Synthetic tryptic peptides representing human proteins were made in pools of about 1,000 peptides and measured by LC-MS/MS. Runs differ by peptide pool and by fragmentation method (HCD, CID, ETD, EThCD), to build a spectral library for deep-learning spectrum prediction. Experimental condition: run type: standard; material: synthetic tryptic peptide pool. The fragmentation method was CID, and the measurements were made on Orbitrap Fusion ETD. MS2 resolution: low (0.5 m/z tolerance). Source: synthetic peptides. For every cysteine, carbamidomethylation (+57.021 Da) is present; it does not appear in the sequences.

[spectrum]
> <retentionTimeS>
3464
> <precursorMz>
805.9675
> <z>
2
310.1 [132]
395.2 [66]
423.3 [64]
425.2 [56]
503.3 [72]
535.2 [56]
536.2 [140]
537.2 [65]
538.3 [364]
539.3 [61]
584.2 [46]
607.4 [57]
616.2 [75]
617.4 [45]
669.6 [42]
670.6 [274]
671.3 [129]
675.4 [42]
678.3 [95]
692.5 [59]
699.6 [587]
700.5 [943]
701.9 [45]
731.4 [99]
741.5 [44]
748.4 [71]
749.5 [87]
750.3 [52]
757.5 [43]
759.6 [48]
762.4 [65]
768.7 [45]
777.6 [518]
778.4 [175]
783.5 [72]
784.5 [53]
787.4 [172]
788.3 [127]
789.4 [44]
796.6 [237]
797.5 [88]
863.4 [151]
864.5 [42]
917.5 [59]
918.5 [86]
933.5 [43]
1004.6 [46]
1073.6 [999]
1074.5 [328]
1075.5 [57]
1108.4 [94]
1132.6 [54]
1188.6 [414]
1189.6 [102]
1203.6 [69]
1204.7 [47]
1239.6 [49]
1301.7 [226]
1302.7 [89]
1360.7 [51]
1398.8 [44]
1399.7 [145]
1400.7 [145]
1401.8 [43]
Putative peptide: PLVIDPLGQAATFLR
Confidence: 99%
Competing matches: none close
Modified residues: none
Formula: C75H123N19O20
Theoretical neutral mass: 1609.9192 Da
Mass error: +0.8 ppm
Matched intensity: 55%
Bond coverage: 9 of 14
Termini: one end was not made by the enzyme
Order not fixed by the main ion series: P6-L7, G8-Q9, T12-R15
Peaks accounted for:
ion	m/z
b3	310.1
a4	395.2
b4	423.3
y4	536.2
b5	538.3
b5 M+1	539.3
y6	678.3
y13^2	700.5
b7-NH3	731.4
b7	748.4
y14^2	757.5
b8-H2O	787.4
y8	863.4
y8 M+1	864.5
b9	933.5
b10	1004.6
y10	1073.6
y10 M+1	1074.5
b11	1075.5
y11	1188.6
y11 M+1	1189.6
y12	1301.7
y12 M+1	1302.7
y13	1400.7
y13 M+1	1401.8